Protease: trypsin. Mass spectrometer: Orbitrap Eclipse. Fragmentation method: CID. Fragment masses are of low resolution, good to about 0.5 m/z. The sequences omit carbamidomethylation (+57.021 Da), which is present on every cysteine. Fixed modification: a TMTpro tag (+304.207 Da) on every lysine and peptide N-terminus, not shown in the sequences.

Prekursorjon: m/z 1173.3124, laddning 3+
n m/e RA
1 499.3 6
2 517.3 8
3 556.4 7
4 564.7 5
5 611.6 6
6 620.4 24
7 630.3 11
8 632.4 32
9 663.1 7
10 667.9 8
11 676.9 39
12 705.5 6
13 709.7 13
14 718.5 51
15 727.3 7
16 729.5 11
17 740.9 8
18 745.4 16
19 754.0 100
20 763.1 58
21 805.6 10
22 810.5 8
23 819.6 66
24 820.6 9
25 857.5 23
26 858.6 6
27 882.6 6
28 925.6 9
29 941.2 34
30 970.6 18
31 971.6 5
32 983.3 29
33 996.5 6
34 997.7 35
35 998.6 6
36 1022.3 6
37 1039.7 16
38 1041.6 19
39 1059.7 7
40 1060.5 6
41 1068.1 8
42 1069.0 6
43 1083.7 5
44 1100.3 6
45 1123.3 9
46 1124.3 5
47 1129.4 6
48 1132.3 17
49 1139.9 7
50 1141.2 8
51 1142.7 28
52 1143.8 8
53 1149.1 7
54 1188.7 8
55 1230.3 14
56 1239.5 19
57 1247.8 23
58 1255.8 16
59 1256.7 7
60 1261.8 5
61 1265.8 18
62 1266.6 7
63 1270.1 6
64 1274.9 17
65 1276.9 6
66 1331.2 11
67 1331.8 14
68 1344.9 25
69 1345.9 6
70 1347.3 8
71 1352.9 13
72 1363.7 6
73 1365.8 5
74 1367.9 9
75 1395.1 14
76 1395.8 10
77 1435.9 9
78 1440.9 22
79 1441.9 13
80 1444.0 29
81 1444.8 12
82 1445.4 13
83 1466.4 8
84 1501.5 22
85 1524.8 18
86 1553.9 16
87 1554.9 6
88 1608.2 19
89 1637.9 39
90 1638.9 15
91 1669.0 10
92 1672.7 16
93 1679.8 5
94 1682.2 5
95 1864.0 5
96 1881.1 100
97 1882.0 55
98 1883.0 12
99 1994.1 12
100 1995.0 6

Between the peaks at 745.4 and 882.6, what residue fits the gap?
The interval measures 137.2 and matches histidine (H), residue mass 137.1.

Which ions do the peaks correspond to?
517.3 -> y4; 630.3 -> y5; 729.5 -> y6; 857.5 -> y7; 970.6 -> y8; 1041.6 -> y9; 1142.7 -> y10; 1255.8 -> y11; 1440.9 -> y13; 1553.9 -> y14; 1669.0 -> y15; 1881.1 -> y17; 941.2 -> y17^2; 1994.1 -> y18; 1444.0 -> y26^2; 632.4 -> b3; 745.4 -> b4; 882.6 -> b5; 556.4 -> b7^2; 620.4 -> b8^2; 1352.9 -> b9; 676.9 -> b9^2; 1524.8 -> b11; 763.1 -> b11^2; 1637.9 -> b12; 819.6 -> b12^2; 925.6 -> b14^2; 983.3 -> b15^2; 1039.7 -> b16^2; 1068.1 -> b17^2; 1132.3 -> b18^2; 1188.7 -> b19^2; 1239.5 -> b20^2; 1274.9 -> b21^2; 1331.2 -> b22^2; 1395.1 -> b23^2; 1608.2 -> b27^2; 1672.7 -> b28^2; 1365.8 -> y12-18; 1864.0 -> y17-17; 1123.3 -> b18-18^2; 1230.3 -> b20-18^2; 1265.8 -> b21-18^2; 997.7 -> y18^2 or b6; 1435.9 -> b24-18^2 or b10-18; 1501.5 -> b25^2 or y27^2; 858.6 -> y7+i; 971.6 -> y8+i; 1143.8 -> y10+i; 1256.7 -> y11+i; 1441.9 -> y13+i; 1554.9 -> y14+i; 1638.9 -> b12+i; 1882.0 -> y17+i; 1995.0 -> y18+i

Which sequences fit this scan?
VLDLHDNQLTALPDDLGQLTALQVLNVER
Estimated probability: 99%